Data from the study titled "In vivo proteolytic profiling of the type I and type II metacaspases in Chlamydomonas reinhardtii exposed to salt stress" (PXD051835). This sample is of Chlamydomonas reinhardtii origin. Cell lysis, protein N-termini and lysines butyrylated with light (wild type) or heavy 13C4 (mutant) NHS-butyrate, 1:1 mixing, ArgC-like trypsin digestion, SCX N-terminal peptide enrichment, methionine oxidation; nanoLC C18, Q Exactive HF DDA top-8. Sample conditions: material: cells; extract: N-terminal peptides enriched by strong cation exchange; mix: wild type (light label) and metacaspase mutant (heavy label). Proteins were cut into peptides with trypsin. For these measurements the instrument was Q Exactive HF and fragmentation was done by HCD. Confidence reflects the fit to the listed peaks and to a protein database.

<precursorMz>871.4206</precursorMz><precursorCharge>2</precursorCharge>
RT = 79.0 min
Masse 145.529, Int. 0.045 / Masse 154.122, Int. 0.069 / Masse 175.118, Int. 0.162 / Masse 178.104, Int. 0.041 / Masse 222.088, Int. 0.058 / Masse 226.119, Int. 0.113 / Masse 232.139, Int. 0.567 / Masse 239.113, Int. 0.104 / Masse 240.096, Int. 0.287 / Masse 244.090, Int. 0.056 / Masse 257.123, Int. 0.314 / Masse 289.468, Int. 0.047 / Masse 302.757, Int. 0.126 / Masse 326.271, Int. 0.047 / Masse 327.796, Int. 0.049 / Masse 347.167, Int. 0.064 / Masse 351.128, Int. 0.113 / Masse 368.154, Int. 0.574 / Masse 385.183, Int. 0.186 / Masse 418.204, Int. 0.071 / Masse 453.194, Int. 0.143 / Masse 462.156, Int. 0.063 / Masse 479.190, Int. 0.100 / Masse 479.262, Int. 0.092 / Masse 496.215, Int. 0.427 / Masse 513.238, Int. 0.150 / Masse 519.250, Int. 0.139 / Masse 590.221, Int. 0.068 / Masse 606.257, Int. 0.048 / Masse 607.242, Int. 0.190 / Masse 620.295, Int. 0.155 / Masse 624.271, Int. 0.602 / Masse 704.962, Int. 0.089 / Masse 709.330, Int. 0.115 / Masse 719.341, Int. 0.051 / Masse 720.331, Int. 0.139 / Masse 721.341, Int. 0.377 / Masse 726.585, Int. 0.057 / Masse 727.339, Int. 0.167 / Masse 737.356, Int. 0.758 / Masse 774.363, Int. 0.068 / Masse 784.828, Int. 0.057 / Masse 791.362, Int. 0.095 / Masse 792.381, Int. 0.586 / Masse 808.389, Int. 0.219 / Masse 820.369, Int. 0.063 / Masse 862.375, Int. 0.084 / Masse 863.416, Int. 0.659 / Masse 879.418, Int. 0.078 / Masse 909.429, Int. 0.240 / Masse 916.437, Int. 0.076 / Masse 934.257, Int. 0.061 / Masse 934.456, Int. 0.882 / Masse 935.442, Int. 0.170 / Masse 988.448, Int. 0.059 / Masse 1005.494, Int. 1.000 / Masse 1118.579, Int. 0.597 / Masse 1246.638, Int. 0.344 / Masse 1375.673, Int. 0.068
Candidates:
  [Gln->pyro-Glu]-QQQQQLAAAATTTADGR, 99%
Mods: cyclisation to pyroglutamate on the N-terminus | Molecular formula: C70H116N24O28 | Calculated monoisotopic mass: 1740.8391 Da | Mass error: -7.1 ppm | From protein: Midasin (CHLRE_03g161800v5, A0A2K3DWG3) | Organism: Chlamydomonas reinhardtii | Measured neutral mass: 1740.827 Da
Peak assignments: 175.118 -> y1, 232.139 -> y2, 347.167 -> y3, 418.204 -> y4, 519.250 -> y5, 620.295 -> y6, 721.341 -> y7, 792.381 -> y8, 863.416 -> y9, 934.456 -> y10, 1005.494 -> y11, 1118.579 -> y12, 1246.638 -> y13, 240.096 -> b2, 368.154 -> b3, 496.215 -> b4, 624.271 -> b5, 737.356 -> b6, 808.389 -> b7, 879.418 -> b8, 774.363 -> y8-H2O, 916.437 -> y10-H2O, 222.088 -> b2-H2O, 351.128 -> b3-NH3, 479.190 -> b4-NH3, 606.257 -> b5-H2O, 607.242 -> b5-NH3, 719.341 -> b6-H2O, 720.331 -> b6-NH3, 791.362 -> b7-NH3, 244.090 -> int(ADG), 257.123 -> int(QQ), 385.183 -> int(QQQ), 513.238 -> int(QQQQ)